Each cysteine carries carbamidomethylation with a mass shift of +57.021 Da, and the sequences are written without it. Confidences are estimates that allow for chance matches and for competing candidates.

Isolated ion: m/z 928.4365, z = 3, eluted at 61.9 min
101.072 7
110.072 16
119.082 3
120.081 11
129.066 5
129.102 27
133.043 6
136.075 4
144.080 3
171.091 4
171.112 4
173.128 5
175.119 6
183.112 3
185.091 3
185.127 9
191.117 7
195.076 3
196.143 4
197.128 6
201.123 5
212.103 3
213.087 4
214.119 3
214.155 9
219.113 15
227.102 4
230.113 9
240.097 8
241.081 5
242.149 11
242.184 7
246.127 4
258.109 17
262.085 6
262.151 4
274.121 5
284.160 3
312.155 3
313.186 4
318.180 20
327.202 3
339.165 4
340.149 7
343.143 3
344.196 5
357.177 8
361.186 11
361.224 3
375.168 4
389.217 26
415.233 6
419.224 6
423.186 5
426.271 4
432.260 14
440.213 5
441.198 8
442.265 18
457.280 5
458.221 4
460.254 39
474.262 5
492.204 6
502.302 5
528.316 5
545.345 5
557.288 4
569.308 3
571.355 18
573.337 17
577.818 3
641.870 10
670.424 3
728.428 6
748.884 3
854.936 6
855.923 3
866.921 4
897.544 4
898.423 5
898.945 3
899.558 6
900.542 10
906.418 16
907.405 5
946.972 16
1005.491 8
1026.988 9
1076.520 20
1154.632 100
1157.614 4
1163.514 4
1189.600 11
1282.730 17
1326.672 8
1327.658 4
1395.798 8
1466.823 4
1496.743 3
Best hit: QEVTCLCPSPDGLHLAVGYEDGSIR(+10) (0.99)
PTMs: a heavy SILAC label on R25
Monoisotopic mass: 2782.2930 Da
Error: -1.9 ppm
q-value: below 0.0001
Measured neutral mass: 2782.288 Da
Residues whose order the peaks leave open: Q1-E2, C5-L6, P8-S9, P10-D11, G12-L13, G18-E20, G22-I24
Identified fragments:
| m/z | ion |
|---|---|
| 101.072 | a1 |
| 110.072 | imm. H |
| 133.043 | imm. C(cam) |
| 136.075 | imm. Y |
| 185.127 | y1 |
| 230.113 | a2 |
| 240.097 | b2-H2O |
| 241.081 | b2-NH3 |
| 258.109 | b2 |
| 339.165 | b3-H2O |
| 340.149 | b3-NH3 |
| 357.177 | b3 |
| 375.168 | internal TCL |
| 440.213 | b4-H2O |
| 441.198 | b4-NH3 |
| 442.265 | y4 |
| 458.221 | b4 |
| 557.288 | y5 |
| 748.884 | y14²⁺ |
| 854.936 | y16²⁺ |
| 906.418 | y8 |
| 946.972 | y18²⁺ |
| 1005.491 | y9 |
| 1026.988 | y19²⁺ |
| 1076.520 | y10 |
| 1189.600 | y11 |
| 1326.672 | y12 |

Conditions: Source species: Homo sapiens. Sample details: strain: HEK293T; material: nuclear extract pull-down; extract: mononucleosome pull-down, in-gel digest; bait: H2AK119ub1 mononucleosome and unmodified H2A mononucleosome mixed. For digestion, trypsin was used. Instrument = Q Exactive; fragmentation = HCD.